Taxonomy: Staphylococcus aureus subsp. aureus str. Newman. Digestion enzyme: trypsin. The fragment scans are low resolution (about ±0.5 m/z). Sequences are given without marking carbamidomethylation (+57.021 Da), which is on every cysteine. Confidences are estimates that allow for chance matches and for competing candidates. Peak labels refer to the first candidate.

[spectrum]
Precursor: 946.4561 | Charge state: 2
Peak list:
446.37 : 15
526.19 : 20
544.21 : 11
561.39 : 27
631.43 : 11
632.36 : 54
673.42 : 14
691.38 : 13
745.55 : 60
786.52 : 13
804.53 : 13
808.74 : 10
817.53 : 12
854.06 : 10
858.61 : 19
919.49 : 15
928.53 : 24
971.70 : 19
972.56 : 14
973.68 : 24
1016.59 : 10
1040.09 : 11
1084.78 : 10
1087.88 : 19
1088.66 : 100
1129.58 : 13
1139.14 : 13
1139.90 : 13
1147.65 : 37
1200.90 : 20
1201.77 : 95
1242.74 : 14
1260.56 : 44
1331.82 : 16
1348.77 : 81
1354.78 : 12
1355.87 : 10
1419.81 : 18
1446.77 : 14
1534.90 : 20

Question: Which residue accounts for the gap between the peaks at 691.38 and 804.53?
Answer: With a residue mass of 113.08, leucine or isoleucine (L/I) matches the gap of 113.15.

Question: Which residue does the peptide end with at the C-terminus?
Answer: Lysine (K).

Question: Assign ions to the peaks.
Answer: 446.37 is y3, 561.39 is y4, 632.36 is y5, 745.55 is y6, 858.61 is y7, 973.68 is y8, 1088.66 is y9, 1201.77 is y10, 1348.77 is y11, 1419.81 is y12, 1534.90 is y13, 817.53 is y14^2, 544.21 is b5, 691.38 is b6, 804.53 is b7, 919.49 is b8, 1147.65 is b10, 1260.56 is b11, 1446.77 is b13, 526.19 is b5-H2O, 673.42 is b6-H2O, 786.52 is b7-H2O, 1016.59 is b9-H2O, 1129.58 is b10-H2O, 1242.74 is b11-H2O, 1331.82 is b12 or y11-NH3

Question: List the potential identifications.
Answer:
* EEVDAFLDDIIADYQK(+8) (99%)

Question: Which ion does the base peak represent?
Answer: m/z 1088.66 is due to y9, that is, the last 9 residues (DDIIADYQK), charge 1+.

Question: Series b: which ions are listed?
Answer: b5, b6, b7, b8, b10, b11 and b13.

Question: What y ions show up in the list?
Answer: y3, y4, y5, y6, y7, y8, y9, y10, y11, y12, y13 and y14.

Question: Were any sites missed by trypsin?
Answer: No site was missed.